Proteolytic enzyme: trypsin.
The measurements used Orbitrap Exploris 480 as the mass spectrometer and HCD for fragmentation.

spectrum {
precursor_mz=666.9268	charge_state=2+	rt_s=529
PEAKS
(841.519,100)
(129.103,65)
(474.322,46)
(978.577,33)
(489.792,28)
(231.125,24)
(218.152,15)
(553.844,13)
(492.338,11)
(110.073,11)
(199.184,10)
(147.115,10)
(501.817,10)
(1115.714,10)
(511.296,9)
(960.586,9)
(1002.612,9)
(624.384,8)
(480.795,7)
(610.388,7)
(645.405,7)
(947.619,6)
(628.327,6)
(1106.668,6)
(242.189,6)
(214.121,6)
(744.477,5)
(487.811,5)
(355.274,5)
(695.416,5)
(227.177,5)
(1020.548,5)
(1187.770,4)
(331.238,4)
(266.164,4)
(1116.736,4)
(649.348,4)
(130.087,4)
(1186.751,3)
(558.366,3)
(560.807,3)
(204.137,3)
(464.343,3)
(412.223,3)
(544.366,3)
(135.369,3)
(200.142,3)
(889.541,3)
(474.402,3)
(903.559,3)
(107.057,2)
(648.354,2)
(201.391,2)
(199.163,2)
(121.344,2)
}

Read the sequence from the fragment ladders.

Given a precursor m/z of 666.9268 and a charge of 2+, the neutral mass equals 1331.839 Da.

y series, reading in from the C-terminus, initial value water plus a proton (19.018):
y1 147.115: +128.097 = K
y2 218.152: +71.037 = A
y3 331.238: +113.086 = L/I
y5 558.366: +227.128 = a gap that could be A + R, or L/I + N, or Q + V
y6 645.405: +87.039 = S
y7 744.477: +99.072 = V
y8 841.519: +97.042 = P
y9 978.577: +137.058 = H
y10 1106.668: +128.091 = K
Gap from the last y ion to MH+: 226.18 = possibly L/I + L/I

b ladder (N-terminus first), start = proton (1.007):
b2 227.177: +226.170 = possibly L/I + L/I
b3 355.274: +128.097 = K
b4 492.338: +137.064 = H
b 903.559: +411.221 = residues left unassigned
b 1002.612: +99.053 = V
b 1115.714: +113.102 = L/I
b 1186.751: +71.037 = A
MH+ minus water minus the last b ion: 128.08 = K

b 903.559 plus y 558.366 differs from the neutral mass plus two protons by 128.07 = Q

That gives {226.170}KHPVSQVLAK; these steps do not settle the rest. Mass does not tell L from I, so L stands for either.

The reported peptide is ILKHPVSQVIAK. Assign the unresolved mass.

The gap of 226.170 is IL, calculated 226.168.
Peptide mass: 1331.829 Da (calculated).

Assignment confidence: high
Peaks accounted for:
147.115: y1
218.152: y2
331.238: y3
558.366: y5
645.405: y6
744.477: y7
841.519: y8
978.577: y9
489.792: y9++
1106.668: y10
553.844: y10++
610.388: y11++
227.177: b2
355.274: b3
492.338: b4
903.559: b8
1002.612: b9
501.817: b9++
1115.714: b10
1186.751: b11
129.103: y1-H2O
130.087: y1-NH3
200.142: y2-H2O
960.586: y9-H2O
480.795: y9-H2O++
474.322: b4-H2O
199.184: a2
464.343: a4
242.189: LK internal
266.164: KH internal
412.223: PVSQ internal
511.296: PVSQV internal
110.073: Imm-H